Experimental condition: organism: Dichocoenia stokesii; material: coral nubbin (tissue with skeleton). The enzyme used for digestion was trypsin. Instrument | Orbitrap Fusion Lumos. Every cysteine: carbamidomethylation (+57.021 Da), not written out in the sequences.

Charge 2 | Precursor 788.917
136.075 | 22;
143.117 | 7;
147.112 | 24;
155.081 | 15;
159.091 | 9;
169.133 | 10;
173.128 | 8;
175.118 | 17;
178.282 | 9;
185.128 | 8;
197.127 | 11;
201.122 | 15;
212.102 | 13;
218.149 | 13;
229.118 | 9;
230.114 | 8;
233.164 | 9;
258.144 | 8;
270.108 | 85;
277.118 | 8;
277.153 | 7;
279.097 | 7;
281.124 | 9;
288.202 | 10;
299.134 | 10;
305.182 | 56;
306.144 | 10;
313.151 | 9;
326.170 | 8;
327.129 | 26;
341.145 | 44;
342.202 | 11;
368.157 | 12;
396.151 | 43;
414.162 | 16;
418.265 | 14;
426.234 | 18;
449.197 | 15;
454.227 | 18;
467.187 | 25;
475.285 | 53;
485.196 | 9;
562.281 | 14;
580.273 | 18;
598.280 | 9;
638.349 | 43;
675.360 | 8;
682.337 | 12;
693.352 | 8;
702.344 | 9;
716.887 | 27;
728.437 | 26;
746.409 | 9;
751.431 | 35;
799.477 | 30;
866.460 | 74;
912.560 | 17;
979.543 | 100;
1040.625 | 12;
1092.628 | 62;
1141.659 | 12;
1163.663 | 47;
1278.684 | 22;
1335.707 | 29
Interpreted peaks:
- y1 +K, 147.11
- y2 +A, 218.15
- y3 +S, 305.18
- y4 +I, 418.27
- y5 +G, 475.29
- y6 +Y, 638.35
- y7 +L, 751.43
- y8 +D, 866.46
- y9 +L, 979.54
- y10 +L, 1092.63
- y11 +A, 1163.66
- y12 +D, 1278.68
- y13 +G, 1335.71
- y14++ +P, 716.89
- b4, 299.13
- b5 +D, 414.16
- b6 +A, 485.20
- b7 +L, 598.28
- y2-NH3, 201.12
- b4-H2O, 281.12
- b5-H2O, 396.15
- b6-H2O, 467.19
- b7-H2O, 580.27
- b8-H2O, 693.35
- int. GP, 155.08
- int. AL, 185.13
- int. GPG, 212.10
- int. LD, 229.12
- int. GIS, 258.14
- int. PGD, 270.11
- int. LY, 277.15
- int. GPGD, 327.13
- int. PGDA, 341.15
- int. LLD, 342.20
- int. PGDAL, 454.23
- imm. Y, 136.08
Interpretation: SGPGDALLDLYGISAK - high, 99%
Modified residues: none
Matched intensity: 75%
Bonds covered: 14 of 15
Precursor neutral mass: 1575.819 Da